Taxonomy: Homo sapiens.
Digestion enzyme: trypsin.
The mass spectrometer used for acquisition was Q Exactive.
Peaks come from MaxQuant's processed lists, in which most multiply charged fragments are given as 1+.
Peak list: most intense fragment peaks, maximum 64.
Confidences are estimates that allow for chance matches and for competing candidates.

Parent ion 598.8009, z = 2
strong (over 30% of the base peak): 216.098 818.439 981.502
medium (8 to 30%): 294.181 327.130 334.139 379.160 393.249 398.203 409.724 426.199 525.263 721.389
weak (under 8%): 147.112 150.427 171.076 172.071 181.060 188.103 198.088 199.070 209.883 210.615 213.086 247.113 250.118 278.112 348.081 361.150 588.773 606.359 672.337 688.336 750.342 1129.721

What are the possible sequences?
TNYPDNVVFK - very strong

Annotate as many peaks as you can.
y1 (147.112) | a2 (188.103) | b2-H2O (198.088) | b2-NH3 (199.070) | internal-PD (213.086) | b2 (216.098) | internal-NY-CO (250.118) | internal-NY (278.112) | y2 (294.181) | internal-PDN (327.130) | b3-H2O (361.150) | b3 (379.160) | y3 (393.249) | y7++ (409.724) | internal-PDNV (426.199) | internal-PDNVV (525.263) | y5 (606.359) | internal-PDNVVF (672.337) | y6 (721.389) | y7 (818.439) | y8 (981.502)

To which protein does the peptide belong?
Pyruvate carboxylase, mitochondrial (PC, P11498), residues 652 to 661.

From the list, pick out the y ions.
y1, y2, y3, y5, y6, y7 and y8.

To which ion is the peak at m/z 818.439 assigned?
That's y7 at m/z 818.439, in other words the last 7 residues (PDNVVFK), charge 1+.

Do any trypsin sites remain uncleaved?
Count: 0.